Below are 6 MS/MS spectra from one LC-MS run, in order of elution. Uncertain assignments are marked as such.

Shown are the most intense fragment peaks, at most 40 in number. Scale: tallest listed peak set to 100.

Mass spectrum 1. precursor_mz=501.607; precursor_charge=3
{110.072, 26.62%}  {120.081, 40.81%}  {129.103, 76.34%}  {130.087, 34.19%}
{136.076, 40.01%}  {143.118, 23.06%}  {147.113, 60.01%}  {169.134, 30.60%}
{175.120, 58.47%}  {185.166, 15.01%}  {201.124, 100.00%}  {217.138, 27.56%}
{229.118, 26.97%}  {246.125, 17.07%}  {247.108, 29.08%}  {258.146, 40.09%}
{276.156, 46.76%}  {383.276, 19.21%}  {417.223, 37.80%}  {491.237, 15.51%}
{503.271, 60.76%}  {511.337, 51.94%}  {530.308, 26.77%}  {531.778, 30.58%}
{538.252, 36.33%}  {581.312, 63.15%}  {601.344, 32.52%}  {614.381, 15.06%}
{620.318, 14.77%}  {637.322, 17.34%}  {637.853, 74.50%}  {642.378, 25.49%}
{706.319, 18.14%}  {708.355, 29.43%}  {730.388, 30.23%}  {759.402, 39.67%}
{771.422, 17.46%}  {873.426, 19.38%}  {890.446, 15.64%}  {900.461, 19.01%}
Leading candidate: RIIQMEEAIQNR isolated at M+2 - firm, 99%
Mods: none
Assigned peaks:
{110.072, 26.62%}(none)  {120.081, 40.81%}(none)  {129.103, 76.34%}(none)  {130.087, 34.19%}(none)
{136.076, 40.01%}(none)  {143.118, 23.06%}(none)  {147.113, 60.01%}(none)  {169.134, 30.60%}(none)
{175.120, 58.47%}(y1)  {185.166, 15.01%}(none)  {201.124, 100.00%}(none)  {217.138, 27.56%}(none)
{229.118, 26.97%}(none)  {246.125, 17.07%}(none)  {247.108, 29.08%}(none)  {258.146, 40.09%}(none)
{276.156, 46.76%}(none)  {383.276, 19.21%}(b3)  {417.223, 37.80%}(y3)  {491.237, 15.51%}(none)
{503.271, 60.76%}(none)  {511.337, 51.94%}(b4)  {530.308, 26.77%}(y4)  {531.778, 30.58%}(none)
{538.252, 36.33%}(none)  {581.312, 63.15%}(none)  {601.344, 32.52%}(y5)  {614.381, 15.06%}(a5)
{620.318, 14.77%}(none)  {637.322, 17.34%}(none)  {637.853, 74.50%}(none)  {642.378, 25.49%}(b5)
{706.319, 18.14%}(none)  {708.355, 29.43%}(none)  {730.388, 30.23%}(y6)  {759.402, 39.67%}(none)
{771.422, 17.46%}(b6)  {873.426, 19.38%}(none)  {890.446, 15.64%}(none)  {900.461, 19.01%}(b7)

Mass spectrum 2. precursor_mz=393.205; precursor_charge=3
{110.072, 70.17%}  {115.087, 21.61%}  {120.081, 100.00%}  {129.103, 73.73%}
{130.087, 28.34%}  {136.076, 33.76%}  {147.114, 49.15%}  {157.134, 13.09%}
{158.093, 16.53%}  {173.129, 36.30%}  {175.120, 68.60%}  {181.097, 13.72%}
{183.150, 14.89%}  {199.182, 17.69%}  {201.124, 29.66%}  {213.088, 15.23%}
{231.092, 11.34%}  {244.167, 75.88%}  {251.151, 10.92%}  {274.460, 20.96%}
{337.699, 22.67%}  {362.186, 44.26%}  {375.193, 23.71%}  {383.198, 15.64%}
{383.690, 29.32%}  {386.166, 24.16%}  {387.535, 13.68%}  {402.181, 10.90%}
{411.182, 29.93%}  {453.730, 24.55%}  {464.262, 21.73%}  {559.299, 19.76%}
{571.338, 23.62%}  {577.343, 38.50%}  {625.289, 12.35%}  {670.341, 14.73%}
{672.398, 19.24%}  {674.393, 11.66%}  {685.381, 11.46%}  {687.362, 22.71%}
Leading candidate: RPLFGPDLPK plus a calcium ion in place of two protons (+37.947 Da), site not determined - tentative, 40%
Assigned peaks:
{110.072, 70.17%}(none)  {115.087, 21.61%}(none)  {120.081, 100.00%}(Imm-F)  {129.103, 73.73%}(y1-H2O)
{130.087, 28.34%}(y1-NH3)  {136.076, 33.76%}(none)  {147.114, 49.15%}(y1)  {157.134, 13.09%}(none)
{158.093, 16.53%}(none)  {173.129, 36.30%}(none)  {175.120, 68.60%}(b3-H2O^2)  {181.097, 13.72%}(none)
{183.150, 14.89%}(none)  {199.182, 17.69%}(none)  {201.124, 29.66%}(none)  {213.088, 15.23%}(none)
{231.092, 11.34%}(none)  {244.167, 75.88%}(y2)  {251.151, 10.92%}(none)  {274.460, 20.96%}(none)
{337.699, 22.67%}(none)  {362.186, 44.26%}(none)  {375.193, 23.71%}(none)  {383.198, 15.64%}(none)
{383.690, 29.32%}(none)  {386.166, 24.16%}(none)  {387.535, 13.68%}(precursor-NH3^3)  {402.181, 10.90%}(b7-H2O^2)
{411.182, 29.93%}(b7^2)  {453.730, 24.55%}(y8-H2O^2)  {464.262, 21.73%}(none)  {559.299, 19.76%}(none)
{571.338, 23.62%}(b5)  {577.343, 38.50%}(none)  {625.289, 12.35%}(none)  {670.341, 14.73%}(none)
{672.398, 19.24%}(none)  {674.393, 11.66%}(none)  {685.381, 11.46%}(none)  {687.362, 22.71%}(none)

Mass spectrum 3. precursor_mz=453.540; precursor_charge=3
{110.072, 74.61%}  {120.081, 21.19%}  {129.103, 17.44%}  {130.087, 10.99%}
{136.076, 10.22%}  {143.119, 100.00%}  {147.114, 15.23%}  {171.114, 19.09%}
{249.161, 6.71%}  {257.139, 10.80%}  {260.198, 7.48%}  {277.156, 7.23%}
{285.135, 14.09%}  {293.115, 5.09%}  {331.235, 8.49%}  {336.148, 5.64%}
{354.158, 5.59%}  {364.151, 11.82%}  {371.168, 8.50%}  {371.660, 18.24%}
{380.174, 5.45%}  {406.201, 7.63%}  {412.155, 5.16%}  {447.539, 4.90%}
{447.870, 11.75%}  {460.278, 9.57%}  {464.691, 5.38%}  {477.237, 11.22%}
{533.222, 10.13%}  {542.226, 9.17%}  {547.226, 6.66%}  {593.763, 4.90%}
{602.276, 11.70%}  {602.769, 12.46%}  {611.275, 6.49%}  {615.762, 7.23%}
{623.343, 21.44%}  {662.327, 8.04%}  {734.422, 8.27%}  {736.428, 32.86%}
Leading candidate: HFSVEGQLEFK with a calcium ion in place of two protons (+37.947 Da); the site is not settled - good, 90%
Assigned peaks:
{110.072, 74.61%}(Imm-H)  {120.081, 21.19%}(Imm-F)  {129.103, 17.44%}(y1-H2O)  {130.087, 10.99%}(y1-NH3)
{136.076, 10.22%}(none)  {143.119, 100.00%}(none)  {147.114, 15.23%}(y1)  {171.114, 19.09%}(none)
{249.161, 6.71%}(none)  {257.139, 10.80%}(a2)  {260.198, 7.48%}(none)  {277.156, 7.23%}(y2-NH3)
{285.135, 14.09%}(b2)  {293.115, 5.09%}(none)  {331.235, 8.49%}(none)  {336.148, 5.64%}(none)
{354.158, 5.59%}(b3-H2O)  {364.151, 11.82%}(none)  {371.168, 8.50%}(y6-H2O^2)  {371.660, 18.24%}(y6-NH3^2)
{380.174, 5.45%}(y6^2)  {406.201, 7.63%}(none)  {412.155, 5.16%}(none)  {447.539, 4.90%}(precursor-H2O^3)
{447.870, 11.75%}(precursor-NH3^3)  {460.278, 9.57%}(none)  {464.691, 5.38%}(none)  {477.237, 11.22%}(none)
{533.222, 10.13%}(b9^2)  {542.226, 9.17%}(none)  {547.226, 6.66%}(none)  {593.763, 4.90%}(none)
{602.276, 11.70%}(y10-H2O^2)  {602.769, 12.46%}(y10-NH3^2)  {611.275, 6.49%}(y10^2)  {615.762, 7.23%}(none)
{623.343, 21.44%}(none)  {662.327, 8.04%}(none)  {734.422, 8.27%}(none)  {736.428, 32.86%}(none)

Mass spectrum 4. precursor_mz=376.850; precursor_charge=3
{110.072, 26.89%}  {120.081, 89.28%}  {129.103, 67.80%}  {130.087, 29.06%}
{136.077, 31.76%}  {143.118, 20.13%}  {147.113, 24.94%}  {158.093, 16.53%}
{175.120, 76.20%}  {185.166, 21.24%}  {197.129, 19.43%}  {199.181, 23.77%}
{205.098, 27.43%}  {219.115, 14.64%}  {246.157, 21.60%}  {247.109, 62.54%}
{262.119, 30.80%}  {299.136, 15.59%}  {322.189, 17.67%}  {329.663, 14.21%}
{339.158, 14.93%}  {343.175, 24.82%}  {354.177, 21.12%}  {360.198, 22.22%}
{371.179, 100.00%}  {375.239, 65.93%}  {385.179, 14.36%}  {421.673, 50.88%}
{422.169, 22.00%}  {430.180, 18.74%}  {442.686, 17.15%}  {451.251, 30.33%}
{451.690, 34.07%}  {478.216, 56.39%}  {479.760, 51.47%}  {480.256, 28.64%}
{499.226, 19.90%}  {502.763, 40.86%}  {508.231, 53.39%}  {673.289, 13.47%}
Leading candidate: LIVEFENAR and a calcium ion in place of two protons (+37.947 Da), position not fixed by the fragments - good, 90%
Assigned peaks:
{110.072, 26.89%}(none)  {120.081, 89.28%}(Imm-F)  {129.103, 67.80%}(none)  {130.087, 29.06%}(none)
{136.077, 31.76%}(none)  {143.118, 20.13%}(none)  {147.113, 24.94%}(none)  {158.093, 16.53%}(y1-NH3)
{175.120, 76.20%}(y1)  {185.166, 21.24%}(none)  {197.129, 19.43%}(none)  {199.181, 23.77%}(a2)
{205.098, 27.43%}(none)  {219.115, 14.64%}(none)  {246.157, 21.60%}(y2)  {247.109, 62.54%}(none)
{262.119, 30.80%}(none)  {299.136, 15.59%}(none)  {322.189, 17.67%}(none)  {329.663, 14.21%}(none)
{339.158, 14.93%}(y8^3)  {343.175, 24.82%}(y3-NH3)  {354.177, 21.12%}(none)  {360.198, 22.22%}(y3)
{371.179, 100.00%}(precursor-NH3^3)  {375.239, 65.93%}(none)  {385.179, 14.36%}(none)  {421.673, 50.88%}(none)
{422.169, 22.00%}(none)  {430.180, 18.74%}(none)  {442.686, 17.15%}(y7-H2O^2)  {451.251, 30.33%}(none)
{451.690, 34.07%}(y7^2)  {478.216, 56.39%}(none)  {479.760, 51.47%}(none)  {480.256, 28.64%}(none)
{499.226, 19.90%}(y8-H2O^2)  {502.763, 40.86%}(none)  {508.231, 53.39%}(y8^2)  {673.289, 13.47%}(none)

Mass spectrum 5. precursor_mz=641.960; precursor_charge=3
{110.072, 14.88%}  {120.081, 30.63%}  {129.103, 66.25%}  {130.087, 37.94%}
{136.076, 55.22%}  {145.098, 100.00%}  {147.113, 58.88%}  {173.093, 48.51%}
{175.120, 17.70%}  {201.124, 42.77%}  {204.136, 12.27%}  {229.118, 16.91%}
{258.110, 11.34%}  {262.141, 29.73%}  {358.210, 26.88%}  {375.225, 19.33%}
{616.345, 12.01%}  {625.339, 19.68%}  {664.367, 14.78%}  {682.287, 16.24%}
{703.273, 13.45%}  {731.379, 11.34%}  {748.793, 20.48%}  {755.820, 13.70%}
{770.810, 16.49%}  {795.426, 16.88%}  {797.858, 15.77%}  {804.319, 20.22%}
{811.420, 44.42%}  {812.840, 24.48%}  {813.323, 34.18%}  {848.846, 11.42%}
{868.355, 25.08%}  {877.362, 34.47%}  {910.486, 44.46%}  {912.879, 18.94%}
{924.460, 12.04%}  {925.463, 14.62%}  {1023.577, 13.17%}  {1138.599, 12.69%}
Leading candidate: DITPDDKQELDEALQR with a calcium ion in place of two protons (+37.947 Da); the site is not settled - tentative, 40%
Assigned peaks:
{110.072, 14.88%}(none)  {120.081, 30.63%}(none)  {129.103, 66.25%}(none)  {130.087, 37.94%}(none)
{136.076, 55.22%}(none)  {145.098, 100.00%}(none)  {147.113, 58.88%}(none)  {173.093, 48.51%}(none)
{175.120, 17.70%}(y1)  {201.124, 42.77%}(a2)  {204.136, 12.27%}(none)  {229.118, 16.91%}(b2)
{258.110, 11.34%}(none)  {262.141, 29.73%}(none)  {358.210, 26.88%}(none)  {375.225, 19.33%}(none)
{616.345, 12.01%}(y5)  {625.339, 19.68%}(none)  {664.367, 14.78%}(none)  {682.287, 16.24%}(none)
{703.273, 13.45%}(none)  {731.379, 11.34%}(y6)  {748.793, 20.48%}(none)  {755.820, 13.70%}(none)
{770.810, 16.49%}(none)  {795.426, 16.88%}(none)  {797.858, 15.77%}(y13^2)  {804.319, 20.22%}(none)
{811.420, 44.42%}(none)  {812.840, 24.48%}(none)  {813.323, 34.18%}(none)  {848.846, 11.42%}(none)
{868.355, 25.08%}(none)  {877.362, 34.47%}(none)  {910.486, 44.46%}(none)  {912.879, 18.94%}(none)
{924.460, 12.04%}(none)  {925.463, 14.62%}(none)  {1023.577, 13.17%}(none)  {1138.599, 12.69%}(none)

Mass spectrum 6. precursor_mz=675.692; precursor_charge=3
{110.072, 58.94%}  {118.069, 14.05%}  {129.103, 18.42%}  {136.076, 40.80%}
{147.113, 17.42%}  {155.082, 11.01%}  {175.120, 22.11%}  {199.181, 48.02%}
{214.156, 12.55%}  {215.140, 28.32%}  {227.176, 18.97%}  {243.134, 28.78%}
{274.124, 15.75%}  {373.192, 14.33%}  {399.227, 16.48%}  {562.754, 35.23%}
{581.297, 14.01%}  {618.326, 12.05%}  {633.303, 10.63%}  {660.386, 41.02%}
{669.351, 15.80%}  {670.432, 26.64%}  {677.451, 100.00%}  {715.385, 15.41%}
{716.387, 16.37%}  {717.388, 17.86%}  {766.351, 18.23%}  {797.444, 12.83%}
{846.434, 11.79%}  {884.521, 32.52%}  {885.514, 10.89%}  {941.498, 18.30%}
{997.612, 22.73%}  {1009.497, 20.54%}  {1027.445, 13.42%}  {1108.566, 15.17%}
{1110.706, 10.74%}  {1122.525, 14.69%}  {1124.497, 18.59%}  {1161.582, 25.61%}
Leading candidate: QDHGVLLVGYGSHGFAPIR isolated at M+2 - good, 90%
Mods: none
Assigned peaks:
{110.072, 58.94%}(Imm-H)  {118.069, 14.05%}(none)  {129.103, 18.42%}(none)  {136.076, 40.80%}(Imm-Y)
{147.113, 17.42%}(none)  {155.082, 11.01%}(none)  {175.120, 22.11%}(y1)  {199.181, 48.02%}(none)
{214.156, 12.55%}(none)  {215.140, 28.32%}(none)  {227.176, 18.97%}(none)  {243.134, 28.78%}(none)
{274.124, 15.75%}(none)  {373.192, 14.33%}(int GFAP)  {399.227, 16.48%}(y7^2)  {562.754, 35.23%}(none)
{581.297, 14.01%}(y11^2)  {618.326, 12.05%}(none)  {633.303, 10.63%}(b6-NH3)  {660.386, 41.02%}(y6)
{669.351, 15.80%}(precursor-NH3^3)  {670.432, 26.64%}(none)  {677.451, 100.00%}(none)  {715.385, 15.41%}(none)
{716.387, 16.37%}(none)  {717.388, 17.86%}(none)  {766.351, 18.23%}(none)  {797.444, 12.83%}(y7)
{846.434, 11.79%}(none)  {884.521, 32.52%}(none)  {885.514, 10.89%}(none)  {941.498, 18.30%}(y9)
{997.612, 22.73%}(none)  {1009.497, 20.54%}(none)  {1027.445, 13.42%}(none)  {1108.566, 15.17%}(none)
{1110.706, 10.74%}(none)  {1122.525, 14.69%}(none)  {1124.497, 18.59%}(none)  {1161.582, 25.61%}(y11)

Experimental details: The peptides come from proteins digested with trypsin. MS/MS fragmentation: HCD.